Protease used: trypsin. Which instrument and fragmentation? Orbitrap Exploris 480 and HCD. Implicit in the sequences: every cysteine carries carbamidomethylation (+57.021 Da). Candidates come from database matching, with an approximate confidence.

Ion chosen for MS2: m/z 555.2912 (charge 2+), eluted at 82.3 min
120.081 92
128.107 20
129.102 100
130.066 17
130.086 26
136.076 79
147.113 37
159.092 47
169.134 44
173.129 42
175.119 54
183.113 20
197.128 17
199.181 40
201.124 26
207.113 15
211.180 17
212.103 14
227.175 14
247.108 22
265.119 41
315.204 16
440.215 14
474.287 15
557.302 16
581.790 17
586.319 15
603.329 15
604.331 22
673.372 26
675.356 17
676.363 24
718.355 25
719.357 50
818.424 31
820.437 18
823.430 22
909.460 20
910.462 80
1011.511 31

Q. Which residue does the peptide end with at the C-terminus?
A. Arginine (R).

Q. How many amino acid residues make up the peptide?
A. 9 amino acid residues.

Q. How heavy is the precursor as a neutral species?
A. 1108.568 Da; that is (m/z − 1.00728) times 2.

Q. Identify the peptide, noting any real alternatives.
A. VTSFNSWIR, probability 95%

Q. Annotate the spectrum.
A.
120.081	imm. F
159.092	imm. W
173.129	a2+
175.119	y1+
183.113	b2-H2O+
201.124	b2+
474.287	y3+
675.356	y5+
909.460	y7+

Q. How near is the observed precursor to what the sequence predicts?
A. That is an error of +1.2 ppm, since the calculated m/z is 555.2905.